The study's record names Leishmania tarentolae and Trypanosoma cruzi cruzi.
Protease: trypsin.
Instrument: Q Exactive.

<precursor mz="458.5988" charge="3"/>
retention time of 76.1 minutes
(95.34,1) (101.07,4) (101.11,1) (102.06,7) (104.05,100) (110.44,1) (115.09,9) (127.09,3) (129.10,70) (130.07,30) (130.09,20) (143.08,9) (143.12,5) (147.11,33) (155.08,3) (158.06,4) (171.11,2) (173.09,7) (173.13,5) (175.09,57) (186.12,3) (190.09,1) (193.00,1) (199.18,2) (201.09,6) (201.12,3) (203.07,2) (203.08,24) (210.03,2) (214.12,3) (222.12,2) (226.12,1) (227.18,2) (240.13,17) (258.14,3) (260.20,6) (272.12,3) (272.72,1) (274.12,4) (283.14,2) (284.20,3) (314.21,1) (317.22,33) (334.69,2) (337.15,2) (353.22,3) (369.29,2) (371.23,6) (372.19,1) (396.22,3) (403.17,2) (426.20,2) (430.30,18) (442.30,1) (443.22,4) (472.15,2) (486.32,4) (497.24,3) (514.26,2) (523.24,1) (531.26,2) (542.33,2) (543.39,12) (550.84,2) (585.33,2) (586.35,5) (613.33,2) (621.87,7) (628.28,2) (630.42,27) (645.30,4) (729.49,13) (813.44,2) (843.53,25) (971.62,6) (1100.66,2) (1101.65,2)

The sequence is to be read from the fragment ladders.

With a charge of 3+, the precursor at m/z 458.5988 amounts to 1372.775 Da as a neutral molecule.

y-ion ladder, read starting at the C-terminus, from H2O plus a proton (19.018):
y1 147.11: +128.09 = K
y2 260.20: +113.09 = L/I
y3 317.22: +57.02 = G
y4 430.30: +113.08 = L/I
y5 543.39: +113.09 = L/I
y6 630.42: +87.03 = S
y7 729.49: +99.07 = V
y8 843.53: +114.04 = N
y9 971.62: +128.09 = K
y10 1100.66: +129.04 = E
Taking the last y ion from MH+ leaves 273.12 = tentatively C(+57.02) + L/I, or S + W, order unknown

Start at 1.007 (a proton) and follow the b series from the N-terminus:
b2 203.08: +202.07 = tentatively A + M, or D + S, order unknown
b3 274.12: +71.04 = A
b4 403.17: +129.05 = E
b5 531.26: +128.09 = K
b6 645.30: +114.04 = N

Partial sequence: {202.07}AEKNVSLLGLK. Any L could be I.

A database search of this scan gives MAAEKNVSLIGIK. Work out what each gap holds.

MA accounts for the 202.07 gap (calc. 202.078).
Peptide mass: 1372.775 Da (calculated).

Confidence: very strong
Matched peaks:
101.11 → K immonium
102.06 → E immonium
104.05 → M immonium
115.09 → int AA-CO
129.10 → y1-H2O
130.09 → y1-NH3
143.08 → int AA
143.12 → int IG-CO
147.11 → y1
171.11 → int IG
173.09 → int AE-CO
173.13 → int SL-CO
175.09 → a2
186.12 → int NV-CO
199.18 → int LI-CO
201.09 → int AE
201.12 → int SL
203.08 → b2
214.12 → int NV
227.18 → int LI
240.13 → int EK-H2O
258.14 → int EK
260.20 → y2
272.12 → int AAE
274.12 → b3
284.20 → int LIG
317.22 → y3
371.23 → int SLIG
372.19 → int EKN
403.17 → b4
430.30 → y4
443.22 → int AEKN
486.32 → y9^2
531.26 → b5
542.33 → y10-NH3^2
543.39 → y5
550.84 → y10^2
586.35 → y11^2
621.87 → y12^2
628.28 → b6-NH3
630.42 → y6
645.30 → b6
729.49 → y7
843.53 → y8
971.62 → y9
1100.66 → y10